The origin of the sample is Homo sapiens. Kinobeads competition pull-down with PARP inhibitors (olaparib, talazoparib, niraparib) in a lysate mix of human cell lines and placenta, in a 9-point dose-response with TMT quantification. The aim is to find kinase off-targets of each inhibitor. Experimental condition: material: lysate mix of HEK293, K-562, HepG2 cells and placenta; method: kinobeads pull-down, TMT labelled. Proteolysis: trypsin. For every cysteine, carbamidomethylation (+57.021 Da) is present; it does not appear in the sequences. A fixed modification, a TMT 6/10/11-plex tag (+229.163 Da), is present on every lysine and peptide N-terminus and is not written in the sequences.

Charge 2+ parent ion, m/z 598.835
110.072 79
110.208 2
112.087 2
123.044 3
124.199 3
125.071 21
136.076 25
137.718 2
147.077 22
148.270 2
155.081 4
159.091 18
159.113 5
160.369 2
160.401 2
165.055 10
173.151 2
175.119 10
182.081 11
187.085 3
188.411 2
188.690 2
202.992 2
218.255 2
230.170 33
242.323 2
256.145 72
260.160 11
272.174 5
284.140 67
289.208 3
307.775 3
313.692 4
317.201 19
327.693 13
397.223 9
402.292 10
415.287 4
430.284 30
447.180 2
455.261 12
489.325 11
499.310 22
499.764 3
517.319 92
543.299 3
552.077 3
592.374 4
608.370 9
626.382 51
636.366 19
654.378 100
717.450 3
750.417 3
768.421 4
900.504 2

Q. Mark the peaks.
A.
Imm-H	110.072
y1	147.077
Imm-W	159.091
cleaved tag	230.170
int(PW-CO)	256.145
y2	260.160
int(PW)	284.140
a1	289.208
b1	317.201
b4^2	327.693
int(PWL)	397.223
a2	402.292
b2	430.284
a3	489.325
b3-H2O	499.310
b3	517.319
a4	626.382
b4-H2O	636.366
b4	654.378

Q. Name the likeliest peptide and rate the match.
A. SLSHPWLQ
Estimated confidence: probable
Other possibilities: none close